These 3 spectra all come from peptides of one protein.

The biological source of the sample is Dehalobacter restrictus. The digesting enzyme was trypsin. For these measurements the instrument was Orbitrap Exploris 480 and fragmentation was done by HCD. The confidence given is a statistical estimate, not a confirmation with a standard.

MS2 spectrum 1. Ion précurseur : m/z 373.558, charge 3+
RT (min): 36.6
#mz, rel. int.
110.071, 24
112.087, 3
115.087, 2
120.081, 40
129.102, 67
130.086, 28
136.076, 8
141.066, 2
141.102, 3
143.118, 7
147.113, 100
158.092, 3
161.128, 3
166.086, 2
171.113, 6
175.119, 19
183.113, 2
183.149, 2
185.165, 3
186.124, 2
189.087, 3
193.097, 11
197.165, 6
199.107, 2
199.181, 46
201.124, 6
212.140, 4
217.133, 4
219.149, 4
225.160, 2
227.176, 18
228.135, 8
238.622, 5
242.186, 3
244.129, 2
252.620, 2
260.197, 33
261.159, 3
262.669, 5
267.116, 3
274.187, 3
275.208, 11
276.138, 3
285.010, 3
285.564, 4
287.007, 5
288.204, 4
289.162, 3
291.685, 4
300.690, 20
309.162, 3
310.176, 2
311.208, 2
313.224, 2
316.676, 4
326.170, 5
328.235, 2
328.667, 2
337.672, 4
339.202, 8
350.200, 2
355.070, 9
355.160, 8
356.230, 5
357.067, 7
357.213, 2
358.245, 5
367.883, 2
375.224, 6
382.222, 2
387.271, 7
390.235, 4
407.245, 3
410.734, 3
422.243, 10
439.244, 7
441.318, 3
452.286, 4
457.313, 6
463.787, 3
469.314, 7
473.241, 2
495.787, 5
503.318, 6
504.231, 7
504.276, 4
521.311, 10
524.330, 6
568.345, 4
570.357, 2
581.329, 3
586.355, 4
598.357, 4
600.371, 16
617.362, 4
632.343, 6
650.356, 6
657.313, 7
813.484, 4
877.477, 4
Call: KLGGLEVM(ox)KK
Confidence: 99%
Peak identities:
| m/z | ion |
|---|---|
| 147.113 | y1 |
| 129.102 | y1-H2O |
| 130.086 | y1-NH3 |
| 275.208 | y2 |
| 521.311 | y4 |
| 422.243 | y3 |
| 339.202 | b4-NH3 |
| 228.135 | LGG internal |
| 439.244 | y8++ |
| 469.314 | b5 |
| 650.356 | y5 |
| 632.343 | y5-H2O |
| 457.313 | y4-CH4SO |
| 358.245 | y3-CH4SO |
| 495.787 | y9++ |
| 356.230 | b4 |
| 586.355 | y5-CH4SO |
| 813.484 | y8-CH4SO |
| 598.357 | b6 |
| 877.477 | y8 |
| 452.286 | b5-NH3 |
| 316.676 | y5-H2O++ |
| 242.186 | b2 |
| 261.159 | y4++ |
| 581.329 | b6-NH3 |
| 441.318 | a5 |
| 407.245 | y8-CH4SO++ |
| 141.102 | b3-H2O++ |
| 463.787 | y9-CH4SO++ |
| 410.734 | y7++ |
| 367.883 | parent-NH3+++ |
| 225.160 | b2-NH3 |
| 328.235 | a4 |
| 570.357 | a6 |
| 382.222 | y6++ |

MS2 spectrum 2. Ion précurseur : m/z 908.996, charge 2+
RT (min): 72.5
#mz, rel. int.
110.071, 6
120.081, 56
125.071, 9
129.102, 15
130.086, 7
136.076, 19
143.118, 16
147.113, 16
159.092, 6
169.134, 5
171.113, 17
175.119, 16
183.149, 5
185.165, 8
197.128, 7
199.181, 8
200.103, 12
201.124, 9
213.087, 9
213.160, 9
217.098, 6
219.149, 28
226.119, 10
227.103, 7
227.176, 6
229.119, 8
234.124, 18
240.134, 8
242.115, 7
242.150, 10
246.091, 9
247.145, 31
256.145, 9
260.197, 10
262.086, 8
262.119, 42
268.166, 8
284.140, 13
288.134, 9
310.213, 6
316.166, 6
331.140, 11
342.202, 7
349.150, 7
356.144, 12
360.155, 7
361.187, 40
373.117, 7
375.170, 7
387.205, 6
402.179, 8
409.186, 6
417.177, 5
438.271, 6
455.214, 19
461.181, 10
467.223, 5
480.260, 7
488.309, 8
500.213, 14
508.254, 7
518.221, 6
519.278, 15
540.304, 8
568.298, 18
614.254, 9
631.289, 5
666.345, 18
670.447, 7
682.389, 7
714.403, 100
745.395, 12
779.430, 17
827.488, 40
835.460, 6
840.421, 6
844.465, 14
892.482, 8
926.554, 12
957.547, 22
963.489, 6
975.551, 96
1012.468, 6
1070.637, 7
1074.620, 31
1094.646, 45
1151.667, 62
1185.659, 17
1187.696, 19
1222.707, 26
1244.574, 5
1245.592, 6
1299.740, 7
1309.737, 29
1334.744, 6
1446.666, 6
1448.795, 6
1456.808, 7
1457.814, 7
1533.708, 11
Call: VFNFSAGPAVLPEEVLK
Confidence: 99%
Peak identities:
| m/z | ion |
|---|---|
| 714.403 | y6 |
| 1151.667 | y11 |
| 120.081 | F immonium |
| 1094.646 | y10 |
| 361.187 | b3 |
| 827.488 | y7 |
| 247.145 | b2 |
| 1309.737 | y13 |
| 219.149 | a2 |
| 1222.707 | y12 |
| 455.214 | PEEV internal |
| 568.298 | PEEVL internal |
| 147.113 | y1 |
| 129.102 | y1-H2O |
| 926.554 | y8 |
| 356.144 | PEE internal |
| 331.140 | NFS-H2O internal |
| 260.197 | y2 |
| 226.119 | AGP internal |
| 488.309 | y4 |
| 268.166 | PAV internal |
| 480.260 | a4 |
| 342.202 | EVL internal |
| 1457.814 | y14 13C |
| 130.086 | y1-NH3 |
| 1456.808 | y14 |
| 349.150 | NFS internal |
| 508.254 | b4 |
| 409.186 | FNF internal |
| 310.213 | VLP internal |

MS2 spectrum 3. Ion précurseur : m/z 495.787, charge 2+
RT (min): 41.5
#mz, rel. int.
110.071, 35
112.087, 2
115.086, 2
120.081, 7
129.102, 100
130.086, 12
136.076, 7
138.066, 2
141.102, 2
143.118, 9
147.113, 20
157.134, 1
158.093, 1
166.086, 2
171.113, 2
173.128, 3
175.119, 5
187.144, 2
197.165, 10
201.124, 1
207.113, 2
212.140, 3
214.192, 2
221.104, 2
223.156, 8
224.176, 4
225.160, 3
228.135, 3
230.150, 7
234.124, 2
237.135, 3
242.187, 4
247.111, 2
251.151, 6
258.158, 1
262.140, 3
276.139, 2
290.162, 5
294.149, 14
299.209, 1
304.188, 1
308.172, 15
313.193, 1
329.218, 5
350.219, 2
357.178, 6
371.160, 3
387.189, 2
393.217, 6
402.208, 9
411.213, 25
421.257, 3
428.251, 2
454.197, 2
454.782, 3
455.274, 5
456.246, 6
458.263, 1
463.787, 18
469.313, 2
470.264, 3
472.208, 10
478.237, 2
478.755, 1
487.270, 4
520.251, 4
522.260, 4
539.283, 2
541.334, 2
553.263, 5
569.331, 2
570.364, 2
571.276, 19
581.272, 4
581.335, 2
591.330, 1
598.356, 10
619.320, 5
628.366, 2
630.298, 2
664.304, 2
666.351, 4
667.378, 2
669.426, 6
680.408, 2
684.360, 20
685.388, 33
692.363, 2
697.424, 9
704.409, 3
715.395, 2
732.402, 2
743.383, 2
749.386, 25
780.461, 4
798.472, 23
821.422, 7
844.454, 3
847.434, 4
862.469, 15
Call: KLGGLEVM(ox)K
Confidence: 99%
Peak identities:
| m/z | ion |
|---|---|
| 129.102 | y1-H2O |
| 685.388 | y7-CH4SO |
| 749.386 | y7 |
| 798.472 | y8-CH4SO |
| 147.113 | y1 |
| 463.787 | parent-CH4SO++ |
| 862.469 | y8 |
| 294.149 | y2 |
| 130.086 | y1-NH3 |
| 598.356 | b6 |
| 697.424 | b7 |
| 230.150 | y2-CH4SO |
| 393.217 | y3 |
| 669.426 | a7 |
| 357.178 | GGLE internal |
| 329.218 | y3-CH4SO |
| 224.176 | b2-H2O |
| 242.187 | b2 |
| 487.270 | parent-NH3++ |
| 780.461 | b8-CH4SO |
| 522.260 | y4 |
| 228.135 | LGG internal |
| 225.160 | b2-NH3 |
| 844.454 | b8 |
| 276.139 | y2-H2O |
| 214.192 | a2 |
| 628.366 | y6-CH4SO |
| 692.363 | y6 |
| 581.335 | b6-NH3 |
| 469.313 | b5 |
| 570.364 | a6 |
| 458.263 | y4-CH4SO |
| 299.209 | b3 |

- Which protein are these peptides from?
  Phosphoserine aminotransferase (serC, A0A857DEW4).

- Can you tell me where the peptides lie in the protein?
  VFNFSAGPAVLPEEVLK (4-20), KLGGLEVMK (256-264), KLGGLEVMKK (256-265).

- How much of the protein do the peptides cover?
  Of 360 residues, they cover 27 (8%).